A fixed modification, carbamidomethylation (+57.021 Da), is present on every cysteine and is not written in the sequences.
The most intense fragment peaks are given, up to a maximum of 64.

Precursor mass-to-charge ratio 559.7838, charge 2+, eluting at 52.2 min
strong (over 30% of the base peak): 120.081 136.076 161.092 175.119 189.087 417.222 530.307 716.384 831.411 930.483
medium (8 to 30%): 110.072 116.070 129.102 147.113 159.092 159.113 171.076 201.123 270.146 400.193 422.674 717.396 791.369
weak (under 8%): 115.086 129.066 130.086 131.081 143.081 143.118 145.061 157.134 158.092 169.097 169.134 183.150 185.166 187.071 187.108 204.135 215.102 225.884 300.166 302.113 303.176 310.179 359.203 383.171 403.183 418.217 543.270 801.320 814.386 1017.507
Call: TSVDWINQR - 0.80; alternatively TSVDWLNQR - 0.20
Ion assignments for the first candidate:
mz,ion
158.092,y1-NH3
159.092,imm(W)
159.113,internal SV-CO
161.092,a2
169.097,internal SV-H2O
171.076,b2-H2O
175.119,y1
187.108,internal SV
189.087,b2
215.102,internal VD
270.146,b3-H2O
302.113,internal DW
303.176,y2
400.193,y3-NH3
403.183,b4
417.222,y3
530.307,y4
716.384,y5
814.386,y6-NH3
831.411,y6
930.483,y7
1017.507,y8

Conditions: Sample: Solanum lycopersicum. Experimental condition: strain: Micro-Tom; material: stamens from 10 mm floral buds. For digestion, trypsin was used. Analysis was carried out on Q Exactive.